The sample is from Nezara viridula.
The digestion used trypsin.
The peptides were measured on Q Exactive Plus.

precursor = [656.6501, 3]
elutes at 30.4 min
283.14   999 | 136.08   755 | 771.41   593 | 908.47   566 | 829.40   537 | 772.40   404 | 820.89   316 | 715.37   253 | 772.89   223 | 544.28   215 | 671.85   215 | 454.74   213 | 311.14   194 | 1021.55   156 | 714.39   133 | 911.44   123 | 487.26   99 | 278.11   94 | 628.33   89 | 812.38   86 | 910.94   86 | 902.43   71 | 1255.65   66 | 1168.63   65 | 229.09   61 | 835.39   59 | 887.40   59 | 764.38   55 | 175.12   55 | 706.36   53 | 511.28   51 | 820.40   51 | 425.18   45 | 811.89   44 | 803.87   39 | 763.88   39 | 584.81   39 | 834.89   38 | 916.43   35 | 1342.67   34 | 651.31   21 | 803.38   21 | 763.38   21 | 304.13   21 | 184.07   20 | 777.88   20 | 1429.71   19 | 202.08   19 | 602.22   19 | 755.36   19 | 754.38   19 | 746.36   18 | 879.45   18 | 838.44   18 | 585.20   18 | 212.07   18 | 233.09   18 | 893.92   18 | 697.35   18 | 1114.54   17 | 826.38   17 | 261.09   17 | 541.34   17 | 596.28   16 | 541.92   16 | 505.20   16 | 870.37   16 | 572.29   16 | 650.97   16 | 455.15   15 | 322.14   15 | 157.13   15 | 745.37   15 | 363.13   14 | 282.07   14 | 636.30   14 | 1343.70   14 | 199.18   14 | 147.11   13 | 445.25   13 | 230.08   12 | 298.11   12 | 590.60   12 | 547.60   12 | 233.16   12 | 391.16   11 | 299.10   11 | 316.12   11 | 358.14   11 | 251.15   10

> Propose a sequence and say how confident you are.
FYNNSSSFIHGGLGPTNR
Assignment confidence: 99%
Alternative assignments: n/a

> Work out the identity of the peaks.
[(136.08, "imm(Y)"), (175.12, "y1"), (184.07, "int NS-18"), (202.08, "int NS"), (229.09, "int NN"), (251.15, "int IH"), (278.11, "int YN"), (283.14, "a2"), (298.11, "int NNS-18"), (304.13, "int SSF-18"), (311.14, "b2"), (316.12, "int NNS"), (322.14, "int SSF"), (425.18, "b3"), (454.74, "y9(2+)"), (487.26, "y4"), (511.28, "y10(2+)"), (544.28, "y5"), (584.81, "y11(2+)"), (628.33, "y12(2+)"), (650.97, "parent-17(3+)"), (671.85, "y13(2+)"), (706.36, "y14-18(2+)"), (714.39, "y7"), (715.37, "y14(2+)"), (754.38, "y8-17"), (763.38, "y15-18(2+)"), (763.88, "y15-17(2+)"), (764.38, "y15-17(2+) isotope"), (771.41, "y8"), (820.40, "y16-18(2+)"), (820.89, "y16-17(2+)"), (829.40, "y16(2+)"), (902.43, "y17-17(2+)"), (908.47, "y9"), (910.94, "y17(2+)"), (911.44, "y17(2+) isotope"), (1021.55, "y10"), (1168.63, "y11"), (1255.65, "y12"), (1429.71, "y14")]

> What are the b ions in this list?
b2 and b3.

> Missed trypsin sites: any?
There are none.

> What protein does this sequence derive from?
Ras GTPase-activating protein-binding protein 2 (NEZAVI_LOCUS15270, A0A9P0HTX2), residues 34 to 51.

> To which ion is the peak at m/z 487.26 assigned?
The ion y4 accounts for m/z 487.26: the last 4 residues (PTNR), charge 1+.